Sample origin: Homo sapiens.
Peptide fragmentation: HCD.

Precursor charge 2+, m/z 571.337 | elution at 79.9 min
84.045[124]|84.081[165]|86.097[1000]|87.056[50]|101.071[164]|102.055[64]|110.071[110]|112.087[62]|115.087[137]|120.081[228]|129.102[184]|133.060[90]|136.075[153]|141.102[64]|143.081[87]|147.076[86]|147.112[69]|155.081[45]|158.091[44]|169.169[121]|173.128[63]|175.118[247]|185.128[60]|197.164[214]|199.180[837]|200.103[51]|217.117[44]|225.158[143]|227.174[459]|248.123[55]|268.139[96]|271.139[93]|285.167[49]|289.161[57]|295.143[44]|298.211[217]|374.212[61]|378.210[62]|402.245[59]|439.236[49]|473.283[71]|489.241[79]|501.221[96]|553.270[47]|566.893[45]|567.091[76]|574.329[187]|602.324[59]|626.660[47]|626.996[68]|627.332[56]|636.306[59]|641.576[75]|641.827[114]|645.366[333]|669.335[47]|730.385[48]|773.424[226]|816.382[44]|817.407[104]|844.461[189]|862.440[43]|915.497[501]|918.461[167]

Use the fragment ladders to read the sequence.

For the precursor at m/z 571.337 in charge state 2+, the neutral mass is 1140.659 Da.

y ions, from the C-terminus, starting at water plus a proton (19.018):
y1 175.118: +156.100 = R
y2 289.161: +114.043 = N
y3 402.245: +113.084 = L/I
y4 473.283: +71.038 = A
y5 574.329: +101.046 = T
y6 645.366: +71.037 = A
y7 773.424: +128.058 = Q
y8 844.461: +71.037 = A
y9 915.497: +71.036 = A
Last y ion to MH+: 226.17 = possibly L/I + L/I

The b ions, taken from the N-terminus, build up from a proton (1.007):
b2 227.174: +226.167 = possibly L/I + L/I
b3 298.211: +71.037 = A

That gives (226.167 Da)AAQATALNR; these steps do not settle the rest. I and L are not distinguished.

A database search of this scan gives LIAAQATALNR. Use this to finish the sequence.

The gap of 226.167 is LI, calculated 226.168.
Calculated mass 1140.662 Da; observed 1140.659 Da.

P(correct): 0.99
Fragment matches:
- y1, 175.118
- y2, 289.161
- y3, 402.245
- y4, 473.283
- y5, 574.329
- y6, 645.366
- y7, 773.424
- y8, 844.461
- y9, 915.497
- b2, 227.174
- b3, 298.211
- y1-NH3, 158.091
- y7-H2O^2, 378.210
- a2, 199.180
- internal-AA-CO, 115.087
- internal-AA, 143.081
- internal-IA, 185.128
- internal-AQ, 200.103
- internal-AAQ, 271.139
- Imm-Q-NH3, 84.045
- Imm-L/I, 86.097
- Imm-N, 87.056
- Imm-Q, 101.071
- Imm-R-NH3, 112.087